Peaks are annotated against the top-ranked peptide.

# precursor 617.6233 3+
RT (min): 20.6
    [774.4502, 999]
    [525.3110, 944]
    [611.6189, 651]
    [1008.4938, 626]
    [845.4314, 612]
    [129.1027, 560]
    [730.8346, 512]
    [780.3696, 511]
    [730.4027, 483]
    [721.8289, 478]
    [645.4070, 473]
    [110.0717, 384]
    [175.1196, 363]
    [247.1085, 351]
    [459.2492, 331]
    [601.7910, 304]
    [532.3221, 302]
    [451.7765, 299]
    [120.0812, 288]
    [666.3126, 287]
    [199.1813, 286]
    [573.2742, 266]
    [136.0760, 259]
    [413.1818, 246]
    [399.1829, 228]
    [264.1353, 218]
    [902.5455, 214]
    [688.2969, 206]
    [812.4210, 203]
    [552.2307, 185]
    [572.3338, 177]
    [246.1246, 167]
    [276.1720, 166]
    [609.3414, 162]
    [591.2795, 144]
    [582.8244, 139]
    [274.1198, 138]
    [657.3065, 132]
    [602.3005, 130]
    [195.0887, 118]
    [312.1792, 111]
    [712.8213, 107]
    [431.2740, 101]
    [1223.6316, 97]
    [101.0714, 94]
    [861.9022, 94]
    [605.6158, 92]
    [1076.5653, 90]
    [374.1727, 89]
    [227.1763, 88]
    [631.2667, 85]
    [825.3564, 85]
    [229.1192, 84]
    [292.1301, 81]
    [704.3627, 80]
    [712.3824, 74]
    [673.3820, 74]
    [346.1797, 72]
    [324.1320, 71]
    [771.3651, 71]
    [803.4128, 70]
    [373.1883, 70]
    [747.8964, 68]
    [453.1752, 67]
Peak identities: {"a_1": 101.0714, "Imm-H": 110.0717, "Imm-F": 120.0812, "Imm-Y": 136.0760, "y_1": 175.1196, "internal GH": 195.0887, "internal VE": 229.1192, "a_2": 264.1353, "b_2-H2O": 274.1198, "b_2": 292.1301, "y_2": 312.1792, "internal EGH": 324.1320, "b_3-H2O": 373.1883, "b_3-NH3": 374.1727, "b_7-H2O++": 413.1818, "internal EEGH": 453.1752, "y_3": 459.2492, "b_9-H2O++": 552.2307, "y_4": 572.3338, "y_10++": 601.7910, "prec-H2O+++": 611.6189, "y_11-H2O++": 657.3065, "y_11++": 666.3126, "y_5": 673.3820, "b_6-H2O": 688.2969, "y_12-H2O++": 721.8289, "y_6": 730.4027, "y_12++": 730.8346, "y_13-H2O++": 771.3651, "y_13++": 780.3696, "b_7-H2O": 825.3564, "y_7": 845.4314, "y_14++": 861.9022, "y_8": 1008.4938}
Best candidate: QYVEEGHYDGTIFHR
Chance of being right: 0.99
Mods: none; Chemical formula: C83H115N23O26; Theoretical neutral mass: 1849.8384 Da; Explained intensity: 55%; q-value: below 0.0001; Source protein: Peptidyl-prolyl cis-trans isomerase (ppiB-2, Q72AW7)

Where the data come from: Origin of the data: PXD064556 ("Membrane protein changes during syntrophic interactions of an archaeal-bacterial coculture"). Species listed for the study: Nitratidesulfovibrio vulgaris str. Hildenborough and Methanococcus maripaludis S2. Peptides were produced with trypsin as the protease. Mass spectrometer: Orbitrap Exploris 480. Fragmentation method: HCD.